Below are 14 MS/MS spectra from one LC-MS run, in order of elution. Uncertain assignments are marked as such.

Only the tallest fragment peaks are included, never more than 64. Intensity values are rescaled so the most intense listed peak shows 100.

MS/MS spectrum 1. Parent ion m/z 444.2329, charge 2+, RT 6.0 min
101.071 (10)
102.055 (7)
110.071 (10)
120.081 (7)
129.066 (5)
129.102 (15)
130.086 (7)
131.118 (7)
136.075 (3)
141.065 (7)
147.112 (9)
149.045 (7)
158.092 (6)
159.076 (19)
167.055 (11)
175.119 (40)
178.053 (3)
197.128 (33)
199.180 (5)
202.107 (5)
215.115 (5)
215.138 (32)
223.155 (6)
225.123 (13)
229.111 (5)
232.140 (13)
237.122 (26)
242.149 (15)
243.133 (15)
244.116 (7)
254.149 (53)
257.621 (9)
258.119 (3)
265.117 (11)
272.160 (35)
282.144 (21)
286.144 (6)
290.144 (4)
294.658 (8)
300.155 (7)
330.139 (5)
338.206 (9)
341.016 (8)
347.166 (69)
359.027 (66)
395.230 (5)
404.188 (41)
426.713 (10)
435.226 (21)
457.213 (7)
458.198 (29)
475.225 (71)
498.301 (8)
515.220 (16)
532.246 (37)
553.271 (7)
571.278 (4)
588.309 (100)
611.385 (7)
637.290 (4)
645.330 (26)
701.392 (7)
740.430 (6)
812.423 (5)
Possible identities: unassigned
Neutral mass: 886.451 Da

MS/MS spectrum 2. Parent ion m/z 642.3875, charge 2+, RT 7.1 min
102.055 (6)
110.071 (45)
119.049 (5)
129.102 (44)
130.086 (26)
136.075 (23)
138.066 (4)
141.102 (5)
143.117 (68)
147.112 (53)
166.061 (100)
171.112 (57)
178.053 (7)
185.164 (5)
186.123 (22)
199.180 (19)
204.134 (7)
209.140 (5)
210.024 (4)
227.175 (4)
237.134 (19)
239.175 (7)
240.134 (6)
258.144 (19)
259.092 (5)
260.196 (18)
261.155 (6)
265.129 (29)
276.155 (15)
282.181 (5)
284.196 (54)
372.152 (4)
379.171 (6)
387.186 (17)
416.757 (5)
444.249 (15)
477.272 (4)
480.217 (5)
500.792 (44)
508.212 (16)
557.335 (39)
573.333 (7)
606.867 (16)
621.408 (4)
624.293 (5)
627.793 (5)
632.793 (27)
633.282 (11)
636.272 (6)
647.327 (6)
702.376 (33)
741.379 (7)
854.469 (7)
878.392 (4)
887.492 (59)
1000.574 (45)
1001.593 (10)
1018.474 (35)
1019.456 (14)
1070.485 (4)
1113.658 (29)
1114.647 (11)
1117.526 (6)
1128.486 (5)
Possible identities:
1. AVIIK[Carbamidomethyl]ENQALK - 0.65
2. AVIIKE[Carbamidomethyl]NQALK - 0.05
3. none of these - 0.30
Localization is not certain.
Neutral mass: 1282.760 Da
Explained peaks (best match):
m/z 143.117: a2
m/z 887.492: y7
m/z 171.112: b2
m/z 284.196: b3
m/z 147.112: y1
m/z 1000.574: y8
m/z 129.102: y1-H2O
m/z 500.792: y8++
m/z 557.335: y9++
m/z 702.376: y6
m/z 1113.658: y9
m/z 130.086: y1-NH3
m/z 199.180: II-CO internal
m/z 260.196: y2
m/z 606.867: y10++
m/z 444.249: y7++
m/z 573.333: y5
m/z 102.055: imm(E)
m/z 372.152: ENQ internal
m/z 227.175: II internal
m/z 477.272: b8++

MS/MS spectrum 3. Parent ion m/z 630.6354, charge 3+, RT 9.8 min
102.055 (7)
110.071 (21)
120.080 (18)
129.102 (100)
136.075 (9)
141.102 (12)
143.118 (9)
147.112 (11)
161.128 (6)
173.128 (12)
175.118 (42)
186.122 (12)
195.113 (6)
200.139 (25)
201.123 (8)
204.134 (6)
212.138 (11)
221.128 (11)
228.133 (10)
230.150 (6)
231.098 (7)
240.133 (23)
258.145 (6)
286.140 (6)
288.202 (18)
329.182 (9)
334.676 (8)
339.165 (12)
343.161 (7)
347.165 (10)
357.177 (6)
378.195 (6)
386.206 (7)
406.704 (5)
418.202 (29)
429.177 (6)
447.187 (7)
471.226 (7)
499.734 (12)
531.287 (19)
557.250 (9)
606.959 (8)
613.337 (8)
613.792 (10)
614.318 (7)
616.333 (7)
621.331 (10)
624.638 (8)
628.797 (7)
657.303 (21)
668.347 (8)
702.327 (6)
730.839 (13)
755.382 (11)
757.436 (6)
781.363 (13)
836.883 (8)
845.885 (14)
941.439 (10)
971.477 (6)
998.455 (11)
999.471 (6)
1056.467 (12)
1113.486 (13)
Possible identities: no peptide assigned
Neutral mass: 1888.884 Da

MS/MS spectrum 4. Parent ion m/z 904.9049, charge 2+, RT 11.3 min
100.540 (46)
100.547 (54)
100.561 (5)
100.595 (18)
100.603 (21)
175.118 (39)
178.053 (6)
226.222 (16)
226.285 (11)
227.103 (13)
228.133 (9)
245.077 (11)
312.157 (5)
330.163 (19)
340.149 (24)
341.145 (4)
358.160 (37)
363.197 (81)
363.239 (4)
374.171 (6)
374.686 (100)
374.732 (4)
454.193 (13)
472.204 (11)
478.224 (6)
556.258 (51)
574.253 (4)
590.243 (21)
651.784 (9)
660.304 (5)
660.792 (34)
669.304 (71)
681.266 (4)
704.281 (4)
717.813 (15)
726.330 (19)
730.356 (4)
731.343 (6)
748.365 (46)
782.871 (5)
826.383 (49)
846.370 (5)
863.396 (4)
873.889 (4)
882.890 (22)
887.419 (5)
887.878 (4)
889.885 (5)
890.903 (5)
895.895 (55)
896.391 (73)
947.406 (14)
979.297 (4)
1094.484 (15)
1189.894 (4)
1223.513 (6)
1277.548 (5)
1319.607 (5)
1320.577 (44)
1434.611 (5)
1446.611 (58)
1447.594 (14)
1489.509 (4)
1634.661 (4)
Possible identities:
1. [Formyl]-ESLNPEFTDNRDSTR - 0.70
2. ES[Formyl]LNPEFTDNRDSTR - 0.10
3. none of these - 0.20
Localization is not certain.
Neutral mass: 1807.795 Da
Explained peaks (best match):
m/z 363.197: y3
m/z 896.391: parent-NH3++
m/z 669.304: y11++
m/z 1446.611: b12
m/z 895.895: parent-H2O++
m/z 556.258: y9++
m/z 826.383: y14++
m/z 748.365: y6
m/z 1320.577: y11-NH3
m/z 175.118: y1
m/z 358.160: b3
m/z 660.792: y11-NH3++
m/z 340.149: b3-H2O
m/z 590.243: PEFTD internal
m/z 726.330: y12++
m/z 330.163: a3
m/z 1094.484: y9-NH3
m/z 717.813: y12-NH3++
m/z 947.406: y8-NH3
m/z 454.193: b4-H2O
m/z 227.103: PE internal
m/z 245.077: b2
m/z 472.204: b4
m/z 228.133: LN internal
m/z 478.224: y4
m/z 374.171: PEF internal
m/z 731.343: y6-NH3
m/z 1223.513: y10-NH3
m/z 846.370: y7-NH3
m/z 660.304: y11-H2O++
m/z 1434.611: y12-NH3
m/z 1319.607: y11-H2O
m/z 782.871: y13++
m/z 863.396: y7
m/z 681.266: b6-NH3
m/z 341.145: NPE internal
m/z 730.356: y6-H2O

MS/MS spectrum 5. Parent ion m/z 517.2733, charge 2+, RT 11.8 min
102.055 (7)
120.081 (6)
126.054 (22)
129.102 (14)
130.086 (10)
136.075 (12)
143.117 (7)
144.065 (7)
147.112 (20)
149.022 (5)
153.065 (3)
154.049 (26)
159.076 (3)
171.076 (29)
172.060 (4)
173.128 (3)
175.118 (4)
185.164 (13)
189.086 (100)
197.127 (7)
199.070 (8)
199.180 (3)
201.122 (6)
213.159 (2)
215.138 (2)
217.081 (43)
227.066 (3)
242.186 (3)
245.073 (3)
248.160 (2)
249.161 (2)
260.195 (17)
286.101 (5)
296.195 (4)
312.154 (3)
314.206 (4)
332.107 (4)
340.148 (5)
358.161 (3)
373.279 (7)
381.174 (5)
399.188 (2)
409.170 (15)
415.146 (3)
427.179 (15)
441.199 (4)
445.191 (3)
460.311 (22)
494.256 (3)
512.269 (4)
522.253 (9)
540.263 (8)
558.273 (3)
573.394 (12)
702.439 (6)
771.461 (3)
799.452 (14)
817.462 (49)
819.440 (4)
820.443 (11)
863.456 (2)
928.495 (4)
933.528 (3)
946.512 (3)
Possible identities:
1. SES[Formyl]EISLLK - 0.90
Molecular formula: C44H76N10O18
Neutral mass: 1032.532 Da
Explained peaks:
m/z 189.086: a2
m/z 817.462: y7
m/z 217.081: b2
m/z 460.311: y4
m/z 147.112: y1
m/z 260.195: y2
m/z 799.452: y7-H2O
m/z 129.102: y1-H2O
m/z 573.394: y5
m/z 130.086: y1-NH3
m/z 199.070: b2-H2O
m/z 373.279: y3
m/z 102.055: imm(E)
m/z 702.439: y6
m/z 201.122: IS internal
m/z 340.148: S[Formyl]EI-H2O internal
m/z 332.107: b3
m/z 296.195: ISL-H2O internal
m/z 928.495: y8-H2O
m/z 314.206: ISL internal
m/z 245.073: ES[Formyl] internal
m/z 445.191: S[Formyl]EIS internal
m/z 173.128: IS-CO internal
m/z 227.066: ES[Formyl]-H2O internal
m/z 358.161: S[Formyl]EI internal
m/z 242.186: y2-H2O
m/z 946.512: y8

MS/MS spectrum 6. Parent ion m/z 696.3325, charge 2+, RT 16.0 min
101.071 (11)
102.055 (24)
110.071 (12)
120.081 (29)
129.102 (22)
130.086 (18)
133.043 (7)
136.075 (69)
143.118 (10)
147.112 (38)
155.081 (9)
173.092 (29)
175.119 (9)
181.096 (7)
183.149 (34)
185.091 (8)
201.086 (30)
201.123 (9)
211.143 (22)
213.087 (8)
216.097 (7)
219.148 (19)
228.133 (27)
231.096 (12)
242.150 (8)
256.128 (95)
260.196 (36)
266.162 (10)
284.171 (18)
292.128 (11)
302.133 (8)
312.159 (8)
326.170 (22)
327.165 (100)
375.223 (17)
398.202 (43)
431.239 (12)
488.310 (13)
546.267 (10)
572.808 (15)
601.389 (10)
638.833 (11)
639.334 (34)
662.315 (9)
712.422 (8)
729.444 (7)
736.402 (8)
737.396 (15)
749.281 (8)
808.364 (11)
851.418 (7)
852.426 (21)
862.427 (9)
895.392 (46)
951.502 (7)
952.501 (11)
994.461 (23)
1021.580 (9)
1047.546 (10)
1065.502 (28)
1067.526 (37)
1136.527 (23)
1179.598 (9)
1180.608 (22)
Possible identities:
1. [Formyl]-GAVAAVSFDDFHK - 0.85
2. none of these - 0.15
Molecular formula: C63H90N16O20
Neutral mass: 1390.650 Da
Explained peaks:
m/z 327.165: b4
m/z 256.128: b3
m/z 895.392: y7
m/z 398.202: b5
m/z 147.112: y1
m/z 120.081: imm(F)
m/z 1065.502: y9
m/z 228.133: a3
m/z 1136.527: y10
m/z 994.461: y8
m/z 129.102: y1-H2O
m/z 130.086: y1-NH3
m/z 284.171: y2
m/z 431.239: y3
m/z 110.071: imm(H)
m/z 808.364: y6
m/z 266.162: y2-H2O
m/z 546.267: y4
m/z 242.150: AVA internal

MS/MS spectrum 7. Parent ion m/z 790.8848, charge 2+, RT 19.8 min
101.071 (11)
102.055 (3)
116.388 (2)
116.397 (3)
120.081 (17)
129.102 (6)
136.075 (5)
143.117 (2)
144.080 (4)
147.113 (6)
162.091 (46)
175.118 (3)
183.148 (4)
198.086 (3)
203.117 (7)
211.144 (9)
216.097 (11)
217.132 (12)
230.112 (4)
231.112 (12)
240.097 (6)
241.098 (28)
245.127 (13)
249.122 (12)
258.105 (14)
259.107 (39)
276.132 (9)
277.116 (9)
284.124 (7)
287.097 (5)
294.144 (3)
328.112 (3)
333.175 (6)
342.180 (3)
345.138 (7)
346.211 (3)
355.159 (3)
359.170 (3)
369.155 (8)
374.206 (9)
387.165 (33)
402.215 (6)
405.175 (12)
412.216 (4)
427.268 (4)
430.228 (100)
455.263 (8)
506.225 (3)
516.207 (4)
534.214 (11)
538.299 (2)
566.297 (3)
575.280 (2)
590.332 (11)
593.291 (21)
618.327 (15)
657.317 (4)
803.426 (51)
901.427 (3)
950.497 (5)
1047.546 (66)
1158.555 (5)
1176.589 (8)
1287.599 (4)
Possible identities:
1. [Acetyl]-FSQEPFPLYPGEK - 0.85
2. none of these - 0.15
Molecular formula: C76H105N15O22
Neutral mass: 1579.755 Da
Explained peaks:
m/z 430.228: y4
m/z 1047.546: y9
m/z 803.426: y7
m/z 162.091: a1
m/z 259.107: b2-H2O
m/z 387.165: b3-H2O
m/z 593.291: y5
m/z 120.081: imm(F)
m/z 618.327: PFPLY internal
m/z 258.105: QE internal
m/z 245.127: PF internal
m/z 217.132: PF-CO internal
m/z 249.122: a2
m/z 405.175: b3
m/z 101.071: imm(Q)
m/z 216.097: SQ internal
m/z 534.214: b4
m/z 277.116: b2
m/z 374.206: PLY internal
m/z 211.144: PL internal
m/z 455.263: PFPL internal
m/z 1176.589: y10
m/z 284.124: PGE internal
m/z 345.138: SQE internal
m/z 402.215: y7++
m/z 240.097: QE-H2O internal
m/z 333.175: y3
m/z 147.113: y1
m/z 129.102: y1-H2O
m/z 950.497: y8
m/z 136.075: imm(Y)
m/z 230.112: QE-CO internal
m/z 412.216: y4-H2O
m/z 183.148: PL-CO internal
m/z 1287.599: b11-H2O
m/z 516.207: b4-H2O
m/z 657.317: PLYPGE internal
m/z 506.225: a4
m/z 102.055: imm(E)
m/z 342.180: PFP internal
m/z 198.086: SQ-H2O internal
m/z 355.159: QEP internal
m/z 575.280: y5-H2O

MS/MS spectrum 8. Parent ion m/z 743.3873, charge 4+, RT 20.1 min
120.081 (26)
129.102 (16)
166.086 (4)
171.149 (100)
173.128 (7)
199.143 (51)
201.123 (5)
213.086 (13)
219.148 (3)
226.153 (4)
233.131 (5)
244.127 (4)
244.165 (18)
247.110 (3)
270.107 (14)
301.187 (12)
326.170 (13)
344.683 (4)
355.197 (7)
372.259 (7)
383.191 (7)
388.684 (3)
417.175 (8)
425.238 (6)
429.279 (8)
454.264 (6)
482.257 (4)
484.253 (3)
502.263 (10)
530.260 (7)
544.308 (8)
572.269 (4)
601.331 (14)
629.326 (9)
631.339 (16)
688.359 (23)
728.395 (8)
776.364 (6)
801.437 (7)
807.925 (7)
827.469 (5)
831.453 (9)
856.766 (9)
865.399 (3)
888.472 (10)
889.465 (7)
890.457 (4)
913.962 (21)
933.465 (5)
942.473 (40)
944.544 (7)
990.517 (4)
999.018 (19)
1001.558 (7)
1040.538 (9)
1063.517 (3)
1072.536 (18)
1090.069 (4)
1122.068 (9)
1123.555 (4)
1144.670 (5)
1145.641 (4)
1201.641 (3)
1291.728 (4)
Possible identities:
1. VVFGPDLVM[Oxidation]LGPDEHFTVLSLSGD[Carbamidomethyl]KPK - 0.45
2. VVFGPDLVM[Oxidation]LGPDEHFTVLSLSGDK[Carbamidomethyl]PK - 0.15
3. none of these - 0.40
Localization is not certain.
Neutral mass: 2969.520 Da
Explained peaks (best match):
m/z 171.149: a2
m/z 199.143: b2
m/z 942.473: y17++
m/z 120.081: imm(F)
m/z 688.359: y6
m/z 913.962: y16++
m/z 999.018: y18++
m/z 244.165: y2
m/z 1072.536: y19++
m/z 129.102: y1-H2O
m/z 270.107: GPD internal
m/z 601.331: y5
m/z 213.086: PD internal
m/z 326.170: PDL internal
m/z 888.472: y8
m/z 1040.538: y19-CH4SO++
m/z 1122.068: y20++
m/z 856.766: y23+++
m/z 728.395: b7
m/z 417.175: FGPD internal
m/z 544.308: y4
m/z 372.259: y3
m/z 801.437: y7
m/z 173.128: TV-CO internal
m/z 383.191: GPDL internal
m/z 807.925: y14++
m/z 1001.558: y9
m/z 425.238: PDLV internal
m/z 933.465: y17-H2O++
m/z 201.123: TV internal
m/z 827.469: b8
m/z 1090.069: y20-CH4SO++
m/z 572.269: PDLVM[Oxidation] internal
m/z 226.153: y2-H2O
m/z 344.683: y6++
m/z 247.110: VM[Oxidation] internal

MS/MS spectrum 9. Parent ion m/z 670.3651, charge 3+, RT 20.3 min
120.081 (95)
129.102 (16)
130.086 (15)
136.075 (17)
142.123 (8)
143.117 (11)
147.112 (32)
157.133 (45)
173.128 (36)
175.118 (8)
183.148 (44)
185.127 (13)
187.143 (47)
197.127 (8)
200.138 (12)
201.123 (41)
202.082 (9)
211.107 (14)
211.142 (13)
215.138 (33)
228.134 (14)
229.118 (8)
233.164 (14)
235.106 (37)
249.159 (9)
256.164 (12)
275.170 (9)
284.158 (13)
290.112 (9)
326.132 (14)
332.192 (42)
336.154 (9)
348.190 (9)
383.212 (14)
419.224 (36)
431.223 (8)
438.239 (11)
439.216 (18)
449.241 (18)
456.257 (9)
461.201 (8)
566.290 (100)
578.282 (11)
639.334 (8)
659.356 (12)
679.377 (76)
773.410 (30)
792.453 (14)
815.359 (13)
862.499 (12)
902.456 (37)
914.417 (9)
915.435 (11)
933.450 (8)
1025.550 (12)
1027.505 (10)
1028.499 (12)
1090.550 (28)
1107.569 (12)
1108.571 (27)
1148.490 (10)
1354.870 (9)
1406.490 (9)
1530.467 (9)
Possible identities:
1. ITSFIEPISNNLIFSGQK as its M+1 isotope - 0.99
Molecular formula: C92H146N22O28
Neutral mass: 2008.073 Da (M+1 peak)
Explained peaks:
m/z 566.290: y5
m/z 120.081: imm(F)
m/z 679.377: y6
m/z 187.143: a2
m/z 183.148: PI-CO internal
m/z 332.192: y3
m/z 201.123: IS internal
m/z 235.106: SF internal
m/z 173.128: IS-CO internal
m/z 419.224: y4
m/z 215.138: b2
m/z 147.112: y1
m/z 1090.550: y10-NH3
m/z 1108.571: y10 M+1
m/z 449.241: b4
m/z 129.102: y1-H2O
m/z 130.086: y1-NH3
m/z 228.134: NL internal
m/z 792.453: y7
m/z 211.142: PI internal
m/z 284.158: b3-H2O
m/z 200.138: NL-CO internal
m/z 659.356: y12++
m/z 1107.569: y10
m/z 336.154: TSF internal
m/z 202.082: SN internal
m/z 348.190: SFI internal
m/z 275.170: y2
m/z 197.127: b2-H2O
m/z 431.223: b4-H2O

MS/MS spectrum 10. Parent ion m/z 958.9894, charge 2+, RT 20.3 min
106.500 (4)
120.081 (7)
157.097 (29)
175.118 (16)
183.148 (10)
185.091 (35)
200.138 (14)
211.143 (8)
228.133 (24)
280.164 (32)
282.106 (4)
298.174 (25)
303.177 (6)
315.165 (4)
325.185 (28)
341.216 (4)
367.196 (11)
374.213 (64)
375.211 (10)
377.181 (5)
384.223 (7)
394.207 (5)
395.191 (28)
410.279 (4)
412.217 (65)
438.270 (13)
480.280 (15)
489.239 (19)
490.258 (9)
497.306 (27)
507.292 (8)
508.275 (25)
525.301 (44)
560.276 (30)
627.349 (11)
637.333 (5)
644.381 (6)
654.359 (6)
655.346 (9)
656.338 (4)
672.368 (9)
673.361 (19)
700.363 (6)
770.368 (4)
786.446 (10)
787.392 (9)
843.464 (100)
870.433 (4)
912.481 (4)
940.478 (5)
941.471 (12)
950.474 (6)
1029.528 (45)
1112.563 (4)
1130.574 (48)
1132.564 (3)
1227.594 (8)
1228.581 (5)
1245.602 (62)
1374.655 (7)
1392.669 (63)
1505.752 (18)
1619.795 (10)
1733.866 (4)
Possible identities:
1. SPLNLFDTAN[Deamidated]GLIADAQR - 0.99
Molecular formula: C83H133N23O29
Neutral mass: 1915.964 Da
Explained peaks:
m/z 843.464: y8
m/z 412.217: b4
m/z 374.213: y3
m/z 1392.669: y13
m/z 1245.602: y12
m/z 1130.574: y11
m/z 1029.528: y10
m/z 525.301: b5
m/z 185.091: b2
m/z 280.164: b3-H2O
m/z 560.276: y5
m/z 157.097: a2
m/z 395.191: b4-NH3
m/z 325.185: PLN internal
m/z 497.306: a5
m/z 508.275: b5-NH3
m/z 298.174: b3
m/z 228.133: LN internal
m/z 489.239: y4
m/z 673.361: y6
m/z 1505.752: y14
m/z 175.118: y1
m/z 200.138: LN-CO internal
m/z 438.270: PLNL internal
m/z 941.471: b9-H2O
m/z 1619.795: y15
m/z 786.446: y7
m/z 183.148: PL-CO internal
m/z 787.392: b7
m/z 655.346: b6-NH3
m/z 672.368: b6
m/z 211.143: PL internal
m/z 507.292: b5-H2O
m/z 1227.594: b12-NH3
m/z 120.081: imm(F)
m/z 384.223: a4
m/z 1374.655: y13-H2O
m/z 654.359: b6-H2O
m/z 303.177: y2
m/z 700.363: PLNLFD internal
m/z 950.474: parent-NH3++
m/z 940.478: y9-H2O
m/z 1228.581: y12-NH3
m/z 394.207: b4-H2O
m/z 656.338: y6-NH3
m/z 341.216: LNL internal
m/z 770.368: b7-NH3
m/z 870.433: b8-H2O
m/z 1112.563: y11-H2O

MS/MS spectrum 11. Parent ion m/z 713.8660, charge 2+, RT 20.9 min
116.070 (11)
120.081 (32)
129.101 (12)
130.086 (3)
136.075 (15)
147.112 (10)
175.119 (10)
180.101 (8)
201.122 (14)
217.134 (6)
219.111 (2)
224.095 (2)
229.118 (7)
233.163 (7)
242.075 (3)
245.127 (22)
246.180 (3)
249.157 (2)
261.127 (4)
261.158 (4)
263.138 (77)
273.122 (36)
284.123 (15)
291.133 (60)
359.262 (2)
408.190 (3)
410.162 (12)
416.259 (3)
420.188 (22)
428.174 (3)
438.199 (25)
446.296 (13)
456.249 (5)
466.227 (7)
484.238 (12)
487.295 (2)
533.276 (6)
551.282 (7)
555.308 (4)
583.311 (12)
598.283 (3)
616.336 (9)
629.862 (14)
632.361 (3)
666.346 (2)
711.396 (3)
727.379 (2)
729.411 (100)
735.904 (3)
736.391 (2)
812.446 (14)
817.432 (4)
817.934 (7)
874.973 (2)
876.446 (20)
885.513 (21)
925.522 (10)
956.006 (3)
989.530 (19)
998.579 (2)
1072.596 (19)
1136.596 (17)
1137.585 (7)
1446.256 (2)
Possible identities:
1. [Acetyl]-TFFLM[Oxidation]PGESLVK - 0.85
2. none of these - 0.15
Molecular formula: C67H103N13O19S
Neutral mass: 1425.717 Da
Explained peaks:
m/z 729.411: y7
m/z 263.138: a2
m/z 291.133: b2
m/z 273.122: b2-H2O
m/z 120.081: imm(F)
m/z 438.199: b3
m/z 420.188: b3-H2O
m/z 876.446: y8
m/z 1072.596: y10-CH4SO
m/z 989.530: y9
m/z 1136.596: y10
m/z 284.123: PGE internal
m/z 812.446: y8-CH4SO
m/z 201.122: SL internal
m/z 446.296: y4
m/z 129.101: y1-H2O
m/z 484.238: PGESL internal
m/z 116.070: a1
m/z 147.112: y1
m/z 551.282: b4
m/z 233.163: FL-CO internal
m/z 533.276: b4-H2O
m/z 261.158: FL internal
m/z 261.127: LM[Oxidation] internal
m/z 632.361: y6
m/z 711.396: y7-H2O
m/z 246.180: y2
m/z 130.086: y1-NH3
m/z 408.190: FLM[Oxidation] internal
m/z 359.262: y3

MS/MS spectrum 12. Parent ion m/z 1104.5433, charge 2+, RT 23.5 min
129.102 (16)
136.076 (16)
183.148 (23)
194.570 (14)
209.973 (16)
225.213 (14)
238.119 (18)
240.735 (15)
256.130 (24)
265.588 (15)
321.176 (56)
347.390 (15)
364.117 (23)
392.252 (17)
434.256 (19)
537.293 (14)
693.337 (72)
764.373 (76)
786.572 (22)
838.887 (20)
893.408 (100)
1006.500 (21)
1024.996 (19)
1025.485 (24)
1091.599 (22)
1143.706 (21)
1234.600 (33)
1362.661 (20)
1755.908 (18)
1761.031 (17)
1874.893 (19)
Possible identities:
1. ASPISM[Oxidation]ELQDLIEAGSDISSK as its M+1 isotope - 0.99
Molecular formula: C92H155N23O37S
Neutral mass: 2207.072 Da (M+1 peak)
Explained peaks:
m/z 893.408: y9
m/z 764.373: y8
m/z 693.337: y7
m/z 321.176: y3
m/z 1234.600: y12
m/z 256.130: b3
m/z 364.117: SM[Oxidation]E internal
m/z 1006.500: y10
m/z 1362.661: y13
m/z 1024.996: y19++
m/z 434.256: y4
m/z 238.119: b3-H2O
m/z 129.102: y1-H2O

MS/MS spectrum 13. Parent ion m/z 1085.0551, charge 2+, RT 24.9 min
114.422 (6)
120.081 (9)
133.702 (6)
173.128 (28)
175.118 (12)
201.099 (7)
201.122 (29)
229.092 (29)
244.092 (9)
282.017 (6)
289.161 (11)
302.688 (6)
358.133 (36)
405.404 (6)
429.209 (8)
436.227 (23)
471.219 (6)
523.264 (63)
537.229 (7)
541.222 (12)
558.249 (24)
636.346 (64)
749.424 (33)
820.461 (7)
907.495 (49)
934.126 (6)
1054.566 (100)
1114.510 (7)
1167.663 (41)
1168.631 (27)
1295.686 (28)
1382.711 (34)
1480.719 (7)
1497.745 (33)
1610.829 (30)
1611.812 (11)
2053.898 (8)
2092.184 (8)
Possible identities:
1. TVNNELDSQIFSAILSFNR as its M+1 isotope - 0.99
Molecular formula: C95H150N26O32
Neutral mass: 2168.096 Da (M+1 peak)
Explained peaks:
m/z 1054.566: y9
m/z 636.346: y5
m/z 523.264: y4
m/z 907.495: y8
m/z 1167.663: y10
m/z 358.133: NNE internal
m/z 1497.745: y13
m/z 749.424: y6
m/z 1610.829: y14
m/z 201.122: b2
m/z 229.092: NN internal
m/z 173.128: a2
m/z 1295.686: y11
m/z 558.249: b5
m/z 436.227: y3
m/z 541.222: b5-NH3
m/z 175.118: y1
m/z 289.161: y2
m/z 120.081: imm(F)
m/z 244.092: NE internal
m/z 429.209: b4
m/z 820.461: y7
m/z 201.099: NN-CO internal
m/z 1480.719: y13-NH3
m/z 471.219: NNEL internal

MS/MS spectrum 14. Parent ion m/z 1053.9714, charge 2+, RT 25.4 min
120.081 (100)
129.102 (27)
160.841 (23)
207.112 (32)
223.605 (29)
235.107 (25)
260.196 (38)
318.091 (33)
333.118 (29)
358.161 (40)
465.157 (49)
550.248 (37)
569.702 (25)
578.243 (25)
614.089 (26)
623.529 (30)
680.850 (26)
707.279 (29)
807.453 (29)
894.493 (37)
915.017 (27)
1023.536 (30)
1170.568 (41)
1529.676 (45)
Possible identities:
1. FSDDLEN[Deamidated]DFESGFETLLK - 0.90
Molecular formula: C94H135N19O36
Neutral mass: 2105.928 Da
Explained peaks:
m/z 120.081: imm(F)
m/z 465.157: b4
m/z 1529.676: y13
m/z 358.161: DLE internal
m/z 260.196: y2
m/z 894.493: y8
m/z 550.248: a5
m/z 318.091: SDD internal
m/z 207.112: a2
m/z 1023.536: y9
m/z 807.453: y7
m/z 707.279: b6
m/z 129.102: y1-H2O
m/z 235.107: b2
m/z 578.243: b5

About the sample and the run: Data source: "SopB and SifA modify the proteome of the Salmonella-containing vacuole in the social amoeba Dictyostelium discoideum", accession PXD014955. The study's record names Dictyostelium discoideum and Salmonella enterica subsp. enterica serovar Typhimurium str. 14028S. The study asks how the Salmonella Typhimurium effectors SopB and SifA remodel the Salmonella-containing vacuole in the amoeba Dictyostelium discoideum. Fractions enriched in the vacuoles were isolated from amoebae infected with wild-type, sopB or sifA bacteria and analysed by gel-fractionated shotgun proteomics. Experimental condition: fraction: gel slice 3. enzyme=trypsin. Data were collected with HCD fragmentation on Q Exactive.